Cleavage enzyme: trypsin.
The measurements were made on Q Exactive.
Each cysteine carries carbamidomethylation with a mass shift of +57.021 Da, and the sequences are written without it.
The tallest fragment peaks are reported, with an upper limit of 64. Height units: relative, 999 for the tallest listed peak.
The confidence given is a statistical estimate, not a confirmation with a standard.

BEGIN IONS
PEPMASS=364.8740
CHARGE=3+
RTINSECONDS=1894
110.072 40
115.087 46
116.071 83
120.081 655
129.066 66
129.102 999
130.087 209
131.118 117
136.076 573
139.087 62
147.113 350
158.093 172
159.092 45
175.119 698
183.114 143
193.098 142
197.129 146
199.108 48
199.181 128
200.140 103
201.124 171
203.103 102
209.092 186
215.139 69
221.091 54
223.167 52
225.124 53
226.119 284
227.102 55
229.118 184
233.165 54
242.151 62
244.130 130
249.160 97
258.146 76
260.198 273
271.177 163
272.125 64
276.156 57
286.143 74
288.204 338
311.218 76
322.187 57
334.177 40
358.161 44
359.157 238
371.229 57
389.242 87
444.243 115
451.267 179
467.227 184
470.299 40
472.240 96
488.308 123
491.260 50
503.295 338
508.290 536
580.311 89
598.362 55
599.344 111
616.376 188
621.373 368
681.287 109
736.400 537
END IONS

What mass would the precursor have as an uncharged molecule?
It comes to 1091.600 Da, via (m/z − 1.00728) × 3.

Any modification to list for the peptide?
No, none to report.

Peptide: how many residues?
9 amino acid residues.

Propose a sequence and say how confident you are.
LDKDIGYIR [0.99]

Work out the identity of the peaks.
175.119 -> y1, 288.204 -> y2, 451.267 -> y3, 508.290 -> y4, 621.373 -> y5, 736.400 -> y6, 229.118 -> b2, 472.240 -> b4, 158.093 -> y1-NH3, 271.177 -> y2-NH3, 491.260 -> y4-NH3, 201.124 -> a2, 444.243 -> a4, 334.177 -> internal IGY, 359.157 -> internal DKD, 136.076 -> Imm-Y

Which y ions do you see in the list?
y1, y2, y3, y4, y5 and y6.

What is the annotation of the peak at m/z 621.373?
m/z 621.373 is identified as y5, representing the last 5 residues (IGYIR), charge 1+.

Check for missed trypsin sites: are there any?
After K3; 1 in total.

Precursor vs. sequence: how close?
Theoretical m/z = 364.8731, thus error = +2.4 ppm.